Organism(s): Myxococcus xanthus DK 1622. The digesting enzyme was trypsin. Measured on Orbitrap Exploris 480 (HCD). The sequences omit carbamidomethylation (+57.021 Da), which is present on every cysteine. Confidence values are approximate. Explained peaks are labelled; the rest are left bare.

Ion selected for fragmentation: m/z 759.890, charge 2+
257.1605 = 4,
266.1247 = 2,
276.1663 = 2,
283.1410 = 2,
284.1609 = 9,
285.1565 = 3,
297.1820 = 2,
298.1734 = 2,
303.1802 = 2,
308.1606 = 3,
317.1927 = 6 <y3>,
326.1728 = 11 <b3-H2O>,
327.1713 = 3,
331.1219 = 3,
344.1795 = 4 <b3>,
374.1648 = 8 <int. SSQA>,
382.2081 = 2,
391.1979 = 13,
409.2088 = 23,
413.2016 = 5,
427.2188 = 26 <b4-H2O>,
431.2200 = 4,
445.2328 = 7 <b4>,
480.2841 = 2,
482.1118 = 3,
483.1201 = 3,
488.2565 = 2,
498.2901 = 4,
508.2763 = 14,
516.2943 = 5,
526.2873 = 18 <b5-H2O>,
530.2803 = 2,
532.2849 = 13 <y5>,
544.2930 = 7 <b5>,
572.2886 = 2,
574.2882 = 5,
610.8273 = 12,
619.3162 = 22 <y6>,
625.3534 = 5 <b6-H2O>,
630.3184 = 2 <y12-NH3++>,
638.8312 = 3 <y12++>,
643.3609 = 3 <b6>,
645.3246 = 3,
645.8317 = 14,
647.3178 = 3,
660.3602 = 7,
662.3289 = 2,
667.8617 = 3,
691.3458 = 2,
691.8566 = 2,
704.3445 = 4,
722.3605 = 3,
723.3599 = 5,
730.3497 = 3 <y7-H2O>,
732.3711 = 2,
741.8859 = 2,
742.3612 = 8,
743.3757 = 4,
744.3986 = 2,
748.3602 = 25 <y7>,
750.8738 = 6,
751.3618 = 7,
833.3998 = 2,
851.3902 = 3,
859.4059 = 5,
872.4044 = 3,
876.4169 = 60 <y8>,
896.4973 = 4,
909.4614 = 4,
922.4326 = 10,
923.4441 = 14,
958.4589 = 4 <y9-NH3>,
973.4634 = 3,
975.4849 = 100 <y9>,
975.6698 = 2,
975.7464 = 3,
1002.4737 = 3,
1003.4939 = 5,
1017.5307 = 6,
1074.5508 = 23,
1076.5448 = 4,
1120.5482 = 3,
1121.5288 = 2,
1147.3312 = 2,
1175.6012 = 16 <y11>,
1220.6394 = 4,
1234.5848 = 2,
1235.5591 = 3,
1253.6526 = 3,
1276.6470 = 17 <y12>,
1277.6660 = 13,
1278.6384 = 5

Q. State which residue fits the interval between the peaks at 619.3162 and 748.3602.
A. The gap amounts to 129.0440; the matching residue is glutamate (E) at residue mass 129.0426.

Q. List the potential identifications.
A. EITTVVQESSQAAR
Estimated confidence: 0.99
Not ruled out: none

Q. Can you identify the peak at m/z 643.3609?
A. The peak at m/z 643.3609 is b6: the first 6 residues (EITTVV), charge 1+.